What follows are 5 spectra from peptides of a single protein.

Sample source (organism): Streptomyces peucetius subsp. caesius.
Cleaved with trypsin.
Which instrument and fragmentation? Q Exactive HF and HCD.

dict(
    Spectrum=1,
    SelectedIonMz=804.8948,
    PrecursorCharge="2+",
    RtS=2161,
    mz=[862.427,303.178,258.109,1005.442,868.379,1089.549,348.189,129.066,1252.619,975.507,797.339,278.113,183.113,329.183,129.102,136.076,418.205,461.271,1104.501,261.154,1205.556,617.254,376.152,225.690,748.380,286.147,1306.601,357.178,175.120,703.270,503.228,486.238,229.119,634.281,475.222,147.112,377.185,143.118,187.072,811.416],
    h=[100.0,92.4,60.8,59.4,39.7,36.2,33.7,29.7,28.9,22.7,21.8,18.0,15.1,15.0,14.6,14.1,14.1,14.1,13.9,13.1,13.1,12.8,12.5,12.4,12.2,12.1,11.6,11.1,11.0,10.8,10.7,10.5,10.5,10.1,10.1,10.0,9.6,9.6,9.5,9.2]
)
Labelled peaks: 147.112 is y1 | 261.154 is y2 | 348.189 is y3 | 461.271 is y4 | 748.380 is y7 | 862.427 is y9 | 975.507 is y10 | 1089.549 is y11 | 1252.619 is y12 | 129.066 is b2 | 258.109 is b3 | 357.178 is b4 | 634.281 is b6 | 129.102 is y1-H2O | 617.254 is b6-NH3 | 329.183 is a4 | 187.072 is int. GE | 229.119 is int. EV | 278.113 is int. YN | 136.076 is imm. Y
Candidate peptides: {"AGEVYNIGGGTELSNK": "90%"}

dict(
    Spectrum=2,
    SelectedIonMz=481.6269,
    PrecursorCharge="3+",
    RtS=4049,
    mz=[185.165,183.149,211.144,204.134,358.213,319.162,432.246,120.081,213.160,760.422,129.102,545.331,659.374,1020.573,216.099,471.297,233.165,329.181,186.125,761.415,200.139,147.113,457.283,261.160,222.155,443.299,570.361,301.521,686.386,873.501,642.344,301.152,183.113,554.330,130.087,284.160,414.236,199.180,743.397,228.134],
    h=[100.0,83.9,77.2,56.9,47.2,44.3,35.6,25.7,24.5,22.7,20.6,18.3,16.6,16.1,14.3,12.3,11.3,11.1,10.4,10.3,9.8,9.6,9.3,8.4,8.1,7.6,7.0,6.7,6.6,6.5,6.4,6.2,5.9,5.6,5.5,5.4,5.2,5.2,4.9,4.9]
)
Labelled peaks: 147.113 is y1 | 204.134 is y2 | 319.162 is y3 | 432.246 is y4 | 545.331 is y5 | 659.374 is y6 | 760.422 is y7 | 873.501 is y8 | 1020.573 is y9 | 213.160 is b2 | 570.361 is b5 | 129.102 is y1-H2O | 130.087 is y1-NH3 | 186.125 is y2-H2O | 301.152 is y3-H2O | 414.236 is y4-H2O | 642.344 is y6-NH3 | 743.397 is y7-NH3 | 185.165 is a2 | 183.149 is int. IP-CO | 200.139 is int. NL-CO | 211.144 is int. IP | 216.099 is int. TN | 228.134 is int. NL | 233.165 is int. LF-CO | 261.160 is int. LF | 329.181 is int. ITN | 358.213 is int. PLF | 471.297 is int. IPLF | 686.386 is int. PLFITN | 120.081 is imm. F
Candidate peptides: {"VIPLFITNLLDGK": "99%"}

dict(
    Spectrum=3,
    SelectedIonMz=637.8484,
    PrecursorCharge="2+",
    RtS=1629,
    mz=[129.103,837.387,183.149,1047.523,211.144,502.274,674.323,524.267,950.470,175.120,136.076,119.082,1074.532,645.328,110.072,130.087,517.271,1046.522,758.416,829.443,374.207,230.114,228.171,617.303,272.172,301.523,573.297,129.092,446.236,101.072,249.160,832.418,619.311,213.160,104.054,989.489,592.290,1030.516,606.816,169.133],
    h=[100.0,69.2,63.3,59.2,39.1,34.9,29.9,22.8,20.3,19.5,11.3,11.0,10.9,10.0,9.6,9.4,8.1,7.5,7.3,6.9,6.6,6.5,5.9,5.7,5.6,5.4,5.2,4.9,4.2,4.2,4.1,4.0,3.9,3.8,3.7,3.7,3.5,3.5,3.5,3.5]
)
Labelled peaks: 175.120 is y1 | 502.274 is y5 | 617.303 is y6 | 674.323 is y7 | 837.387 is y8 | 950.470 is y9 | 1047.523 is y10 | 524.267 is y10++ | 228.171 is b2 | 211.144 is b2-NH3 | 374.207 is int. PLY | 136.076 is imm. Y
Candidate peptides: {"KVPLYGDGGNVR": "99%"}

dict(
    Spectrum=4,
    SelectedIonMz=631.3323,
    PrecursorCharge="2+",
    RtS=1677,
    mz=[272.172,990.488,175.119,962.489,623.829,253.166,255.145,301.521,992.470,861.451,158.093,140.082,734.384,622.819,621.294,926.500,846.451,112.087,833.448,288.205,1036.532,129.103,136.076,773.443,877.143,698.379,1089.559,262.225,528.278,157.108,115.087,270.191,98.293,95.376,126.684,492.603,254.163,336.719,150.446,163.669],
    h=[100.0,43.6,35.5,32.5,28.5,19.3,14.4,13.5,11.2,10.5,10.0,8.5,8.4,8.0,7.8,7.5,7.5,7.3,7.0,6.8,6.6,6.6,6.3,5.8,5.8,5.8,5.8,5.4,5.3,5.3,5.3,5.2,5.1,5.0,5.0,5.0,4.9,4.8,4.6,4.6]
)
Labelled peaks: 175.119 is y1 | 272.172 is y2 | 621.294 is y5 | 734.384 is y6 | 992.470 is y8 | 270.191 is b2 | 528.278 is b4 | 698.379 is b6 | 861.451 is b7 | 990.488 is b8 | 157.108 is y1-H2O | 158.093 is y1-NH3 | 254.163 is y2-H2O | 255.145 is y2-NH3 | 253.166 is b2-NH3 | 833.448 is a7 | 962.489 is a8 | 622.819 is prec-NH3++ | 112.087 is imm. R-NH3 | 136.076 is imm. Y
Candidate peptides: {"IREELGYEPR": "99%"}

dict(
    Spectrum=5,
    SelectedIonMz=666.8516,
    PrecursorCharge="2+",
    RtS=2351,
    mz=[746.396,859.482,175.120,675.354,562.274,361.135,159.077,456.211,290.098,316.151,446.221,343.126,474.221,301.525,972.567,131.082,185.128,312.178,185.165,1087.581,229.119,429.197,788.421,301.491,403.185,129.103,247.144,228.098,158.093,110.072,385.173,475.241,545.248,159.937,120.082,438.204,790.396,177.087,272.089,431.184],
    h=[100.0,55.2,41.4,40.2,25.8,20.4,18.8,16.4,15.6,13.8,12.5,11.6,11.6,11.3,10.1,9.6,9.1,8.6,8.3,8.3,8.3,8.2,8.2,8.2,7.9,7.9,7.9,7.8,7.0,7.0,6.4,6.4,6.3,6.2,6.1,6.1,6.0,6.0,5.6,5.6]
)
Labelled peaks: 175.120 is y1 | 312.178 is y2 | 475.241 is y3 | 562.274 is y4 | 675.354 is y5 | 746.396 is y6 | 859.482 is y7 | 972.567 is y8 | 1087.581 is y9 | 159.077 is b2 | 361.135 is b4 | 474.221 is b5 | 158.093 is y1-NH3 | 545.248 is y4-NH3 | 228.098 is b3-H2O | 343.126 is b4-H2O | 456.211 is b5-H2O | 131.082 is a2 | 185.128 is int. IA | 229.119 is int. DL | 272.089 is int. SSD-H2O | 290.098 is int. SSD | 316.151 is int. SDL | 403.185 is int. SSDL | 110.072 is imm. H
Candidate peptides: {"ASSDLIALSYHR": "99%"}

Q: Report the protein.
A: dTDP-glucose 4,6-dehydratase (rfbB, A0ABY6I541).

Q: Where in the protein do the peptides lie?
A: ASSDLIALSYHR (156-167), VIPLFITNLLDGK (191-203), KVPLYGDGGNVR (204-215), AGEVYNIGGGTELSNK (236-251), IREELGYEPR (289-298).

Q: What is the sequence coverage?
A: Out of 328 residues, 63; that is 19%.